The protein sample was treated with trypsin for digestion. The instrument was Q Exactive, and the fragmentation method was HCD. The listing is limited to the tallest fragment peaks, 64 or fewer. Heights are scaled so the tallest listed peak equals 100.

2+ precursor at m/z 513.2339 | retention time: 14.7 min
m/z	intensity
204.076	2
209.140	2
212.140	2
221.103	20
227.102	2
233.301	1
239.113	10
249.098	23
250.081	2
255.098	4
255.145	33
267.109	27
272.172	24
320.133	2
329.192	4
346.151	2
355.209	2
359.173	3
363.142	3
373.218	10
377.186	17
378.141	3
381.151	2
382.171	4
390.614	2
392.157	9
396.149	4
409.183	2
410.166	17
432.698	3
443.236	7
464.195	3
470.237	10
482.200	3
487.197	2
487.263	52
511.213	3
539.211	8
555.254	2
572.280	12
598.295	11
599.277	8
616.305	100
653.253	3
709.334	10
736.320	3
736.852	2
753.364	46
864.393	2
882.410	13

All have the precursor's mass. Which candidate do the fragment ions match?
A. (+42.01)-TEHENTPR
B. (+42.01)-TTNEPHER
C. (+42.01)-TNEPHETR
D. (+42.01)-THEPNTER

(+42.01)-TEHENTPR (A). The counts of b and y ions that match are 10 for A, 1 for B, 1 for C and 3 for D.

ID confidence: very strong, 99%
Peak assignments: internal EH-CO 239.113, internal EH-H2O 249.098, b2-H2O 255.098, y2-NH3 255.145, internal EH 267.109, y2 272.172, y3-H2O 355.209, internal HEN-H2O 363.142, y3 373.218, y6 2+ 377.186, internal EHE-H2O 378.141, internal HEN 381.151, a3 382.171, b3-H2O 392.157, internal EHE 396.149, b3 410.166, y7-H2O 2+ 432.698, y4-NH3 470.237, internal HENT 482.200, y4 487.263, a4 511.213, b4 539.211, y5-H2O 598.295, y5-NH3 599.277, y5 616.305, b5 653.253, y6 753.364, y7-H2O 864.393, y7 882.410